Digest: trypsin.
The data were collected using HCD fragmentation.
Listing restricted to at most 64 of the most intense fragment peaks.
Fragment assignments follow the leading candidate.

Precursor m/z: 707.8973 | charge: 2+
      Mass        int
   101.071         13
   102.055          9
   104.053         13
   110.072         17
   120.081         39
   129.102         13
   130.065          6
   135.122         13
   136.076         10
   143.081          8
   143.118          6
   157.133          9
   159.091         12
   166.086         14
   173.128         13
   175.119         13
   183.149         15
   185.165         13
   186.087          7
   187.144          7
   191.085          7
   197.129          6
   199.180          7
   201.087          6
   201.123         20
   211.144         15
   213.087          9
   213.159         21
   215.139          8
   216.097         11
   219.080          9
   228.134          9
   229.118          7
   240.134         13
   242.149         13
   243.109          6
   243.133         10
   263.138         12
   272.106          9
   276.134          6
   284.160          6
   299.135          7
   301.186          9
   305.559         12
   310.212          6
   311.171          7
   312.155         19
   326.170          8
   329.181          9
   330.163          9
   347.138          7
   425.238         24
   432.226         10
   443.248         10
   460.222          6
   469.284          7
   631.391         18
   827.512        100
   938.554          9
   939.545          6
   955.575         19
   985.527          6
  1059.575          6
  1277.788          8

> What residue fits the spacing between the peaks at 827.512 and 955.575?
It works out to 128.063, which fits glutamine (Q) (residue mass 128.059).

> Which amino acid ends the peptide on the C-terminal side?
The residue is arginine (R).

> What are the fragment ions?
175.119 y1, 631.391 y5, 827.512 y7, 955.575 y8, 219.080 b2, 347.138 b4, 460.222 b5, 272.106 b3-H2O, 191.085 a2, 432.226 a5, 216.097 internal SAG, 242.149 internal AGL, 310.212 internal VPI, 329.181 internal SAGL, 101.071 imm Q, 104.053 imm M, 120.081 imm F

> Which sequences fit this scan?
1. MSAGLQPVPIVFR - near certain

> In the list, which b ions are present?
b2, b4 and b5.

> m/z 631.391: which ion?
It is y5 at m/z 631.391: the last 5 residues (PIVFR), charge 1+.

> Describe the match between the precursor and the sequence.
m/z (calc) = 707.8974; error = -0.1 ppm.

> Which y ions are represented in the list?
y1, y5, y7 and y8.